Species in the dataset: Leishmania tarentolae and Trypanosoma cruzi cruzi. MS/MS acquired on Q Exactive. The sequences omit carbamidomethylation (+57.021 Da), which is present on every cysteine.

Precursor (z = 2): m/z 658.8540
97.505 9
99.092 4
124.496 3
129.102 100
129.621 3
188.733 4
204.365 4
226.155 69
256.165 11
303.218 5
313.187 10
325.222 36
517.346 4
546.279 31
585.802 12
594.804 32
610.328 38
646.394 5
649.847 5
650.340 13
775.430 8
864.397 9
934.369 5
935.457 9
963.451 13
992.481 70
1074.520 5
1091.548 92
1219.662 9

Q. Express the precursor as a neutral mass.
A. Take the m/z, subtract 1.00728, multiply what remains by 2, and you get 1315.693 Da.

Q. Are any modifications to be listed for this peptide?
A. Modifications to report: none.

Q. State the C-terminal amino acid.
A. Lysine, i.e. K.

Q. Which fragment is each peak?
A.
129.102 y1-H2O
226.155 b2
303.218 y2
325.222 b3
517.346 y4
546.279 y9++
585.802 b10++
610.328 y10++
646.394 y5
649.847 p-H2O++
650.340 p-NH3++
775.430 y6
935.457 y7
992.481 y8
1074.520 y9-NH3
1091.548 y9
1219.662 y10

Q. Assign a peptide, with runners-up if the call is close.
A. {"PKVGCEEITRK": "high, 99%"}

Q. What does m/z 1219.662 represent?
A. The signal at m/z 1219.662 corresponds to y10, namely the last 10 residues (KVGCEEITRK), charge 1+.

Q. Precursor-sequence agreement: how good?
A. Error in ppm: +1.2 (calculated m/z 658.8532).

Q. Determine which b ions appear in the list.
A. b2, b3 and b10.